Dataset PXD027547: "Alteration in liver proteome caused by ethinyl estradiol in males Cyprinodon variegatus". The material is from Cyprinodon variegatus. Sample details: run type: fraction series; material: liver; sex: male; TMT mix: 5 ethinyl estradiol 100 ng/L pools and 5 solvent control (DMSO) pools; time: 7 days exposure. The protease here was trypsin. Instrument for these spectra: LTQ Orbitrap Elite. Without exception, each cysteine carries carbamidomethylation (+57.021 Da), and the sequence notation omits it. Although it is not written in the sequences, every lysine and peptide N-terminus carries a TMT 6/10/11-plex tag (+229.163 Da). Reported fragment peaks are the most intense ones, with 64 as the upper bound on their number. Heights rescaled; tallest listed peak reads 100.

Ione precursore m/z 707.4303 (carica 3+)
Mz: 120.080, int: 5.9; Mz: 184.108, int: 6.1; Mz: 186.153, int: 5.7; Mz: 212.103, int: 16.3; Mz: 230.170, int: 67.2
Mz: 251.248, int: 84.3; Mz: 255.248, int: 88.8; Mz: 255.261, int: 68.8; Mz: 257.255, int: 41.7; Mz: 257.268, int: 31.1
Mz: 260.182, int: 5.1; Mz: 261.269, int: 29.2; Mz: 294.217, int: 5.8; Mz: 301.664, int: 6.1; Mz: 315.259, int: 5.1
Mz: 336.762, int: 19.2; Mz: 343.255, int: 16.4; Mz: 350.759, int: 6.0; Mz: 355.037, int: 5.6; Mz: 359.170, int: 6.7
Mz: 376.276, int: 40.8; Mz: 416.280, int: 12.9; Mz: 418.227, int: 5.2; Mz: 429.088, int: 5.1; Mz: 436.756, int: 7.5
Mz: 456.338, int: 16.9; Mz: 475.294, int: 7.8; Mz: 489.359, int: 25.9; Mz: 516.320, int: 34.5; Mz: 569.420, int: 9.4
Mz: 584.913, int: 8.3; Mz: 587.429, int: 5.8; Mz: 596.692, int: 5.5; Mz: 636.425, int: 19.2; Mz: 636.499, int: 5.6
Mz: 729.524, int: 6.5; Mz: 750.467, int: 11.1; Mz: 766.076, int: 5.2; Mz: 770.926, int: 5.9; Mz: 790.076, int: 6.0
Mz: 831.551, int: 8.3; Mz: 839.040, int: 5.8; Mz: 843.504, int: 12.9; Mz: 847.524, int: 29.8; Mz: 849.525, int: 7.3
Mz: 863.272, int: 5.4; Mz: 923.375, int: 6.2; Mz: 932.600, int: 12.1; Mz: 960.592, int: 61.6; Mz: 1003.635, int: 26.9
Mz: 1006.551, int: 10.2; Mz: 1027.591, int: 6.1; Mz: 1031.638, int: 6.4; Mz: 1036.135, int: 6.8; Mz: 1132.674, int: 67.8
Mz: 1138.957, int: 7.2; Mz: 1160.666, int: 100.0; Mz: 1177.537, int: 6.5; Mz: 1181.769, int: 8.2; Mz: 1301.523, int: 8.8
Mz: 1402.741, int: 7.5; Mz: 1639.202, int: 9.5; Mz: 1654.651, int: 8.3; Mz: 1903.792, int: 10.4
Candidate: KLMEAELPNFLK
Posterior probability: 99%
Also possible: none close
PTMs: only the fixed ones; Intensity explained: 47%; Backbone bonds with an ion: 11 of 11; Species: Cyprinodon variegatus
Peaks accounted for:
  1160.67 b6
  1132.67 a6
  230.17 whole tag
  960.59 b4
  376.28 y1
  516.32 b5++
  847.52 y5
  1003.64 a5
  489.36 y2
  636.43 y3
  416.28 b3++
  932.60 a4
  750.47 y4
  831.55 b3
  1402.74 y10-H2O
  359.17 internal PNF
  1031.64 b5
  350.76 b2++
  120.08 immonium F
  587.43 b1
  294.22 b1++